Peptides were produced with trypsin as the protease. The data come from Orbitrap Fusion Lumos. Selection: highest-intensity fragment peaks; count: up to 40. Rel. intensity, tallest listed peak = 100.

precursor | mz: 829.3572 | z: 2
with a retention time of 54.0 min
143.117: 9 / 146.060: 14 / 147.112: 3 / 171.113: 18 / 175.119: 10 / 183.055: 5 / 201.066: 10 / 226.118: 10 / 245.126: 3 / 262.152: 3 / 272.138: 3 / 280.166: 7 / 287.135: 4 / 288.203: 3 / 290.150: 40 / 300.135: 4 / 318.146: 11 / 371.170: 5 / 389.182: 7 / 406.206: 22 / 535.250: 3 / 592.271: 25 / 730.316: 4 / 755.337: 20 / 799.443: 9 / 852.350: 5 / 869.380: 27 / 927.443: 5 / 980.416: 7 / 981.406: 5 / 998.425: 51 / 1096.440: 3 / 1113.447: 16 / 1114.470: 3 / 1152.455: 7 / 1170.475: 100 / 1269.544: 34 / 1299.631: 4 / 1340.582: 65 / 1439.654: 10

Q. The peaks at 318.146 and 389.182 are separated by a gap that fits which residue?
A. Spacing 71.036 -> alanine (A), residue mass 71.037.

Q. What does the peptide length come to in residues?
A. Number of residues: 15.

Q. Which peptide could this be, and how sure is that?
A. W[Dioxidation]VAVGDENYGEGSSR
Reliability: 0.90

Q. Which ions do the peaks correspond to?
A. 175.119 (y(1) +R); 262.152 (y(2) +S); 406.206 (y(4) +GS); 535.250 (y(5) +E); 592.271 (y(6) +G); 755.337 (y(7) +Y); 869.380 (y(8) +N); 998.425 (y(9) +E); 1113.447 (y(10) +D); 1170.475 (y(11) +G); 1269.544 (y(12) +V); 1340.582 (y(13) +A); 1439.654 (y(14) +V); 318.146 (b(2) +W[Dioxidation]V); 389.182 (b(3) +A); 245.126 (y(2)-17); 852.350 (y(8)-17); 980.416 (y(9)-18); 981.406 (y(9)-17); 1096.440 (y(10)-17); 1152.455 (y(11)-18); 300.135 (b(2)-18); 371.170 (b(3)-18); 290.150 (a(2)); 143.117 (int. VA-28); 171.113 (int. VA)

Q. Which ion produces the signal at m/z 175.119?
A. The peak at m/z 175.119 is assigned to y(1), which represents the last residue (R), charge 1+.

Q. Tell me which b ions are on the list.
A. b2 and b3.

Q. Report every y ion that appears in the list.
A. y1, y2, y4, y5, y6, y7, y8, y9, y10, y11, y12, y13 and y14.

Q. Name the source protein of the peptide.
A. Aconitate hydratase, mitochondrial (g.43913, A0A1B6H3E8, Cuerna arida), residues 665 to 679 (not unique: other genes encoding it, 1).